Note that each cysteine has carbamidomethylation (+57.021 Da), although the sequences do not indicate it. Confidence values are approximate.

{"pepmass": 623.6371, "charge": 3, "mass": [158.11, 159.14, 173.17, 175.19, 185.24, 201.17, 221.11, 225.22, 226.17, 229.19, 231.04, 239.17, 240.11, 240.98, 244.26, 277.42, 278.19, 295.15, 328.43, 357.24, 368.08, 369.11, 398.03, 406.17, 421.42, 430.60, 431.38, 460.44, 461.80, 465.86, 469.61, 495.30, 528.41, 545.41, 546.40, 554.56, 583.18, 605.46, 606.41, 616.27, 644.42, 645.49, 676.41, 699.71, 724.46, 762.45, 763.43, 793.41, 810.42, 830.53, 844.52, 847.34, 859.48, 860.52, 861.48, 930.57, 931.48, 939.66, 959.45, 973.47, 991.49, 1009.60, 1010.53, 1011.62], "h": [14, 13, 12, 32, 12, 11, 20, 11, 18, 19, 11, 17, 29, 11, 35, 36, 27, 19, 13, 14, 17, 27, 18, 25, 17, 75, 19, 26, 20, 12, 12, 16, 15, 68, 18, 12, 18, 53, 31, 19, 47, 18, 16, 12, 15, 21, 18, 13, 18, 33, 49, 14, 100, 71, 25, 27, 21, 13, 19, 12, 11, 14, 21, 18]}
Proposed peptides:
* KPPTANNSQAPSTN(deam)SEPK [very likely, 90%]
Chemical formula: C77H125N23O31 | Theoretical neutral mass: 1867.8912 Da | Error: -0.9 ppm | Taxon: Homo sapiens | Measured neutral mass: 1867.889 Da | Order not shown by the fragments: K1-A5, N6-S8, Q9-A10, P11-S12, T13-N14, S15-E16, P17-K18
Ion assignments: [(226.17, "b2 or y2-H2O"), (244.26, "y2"), (460.44, "y4"), (495.30, "b5"), (676.41, "y6"), (793.41, "b8-NH3"), (810.42, "b8"), (1009.60, "b10")]

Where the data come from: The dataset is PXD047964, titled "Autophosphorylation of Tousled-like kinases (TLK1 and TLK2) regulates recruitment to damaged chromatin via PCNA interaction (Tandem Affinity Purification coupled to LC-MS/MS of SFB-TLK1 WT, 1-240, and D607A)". Sampled organism(s): Homo sapiens. Conditions of this sample: strain: HEK293T; material: cells; treatment: tandem affinity purification with SFB-TLK1 bait; extract: streptavidin and S-protein affinity purified complexes. Proteolytic enzyme: trypsin. Instrument | Orbitrap Fusion Lumos. Fragment masses are of low resolution, good to about 0.5 m/z.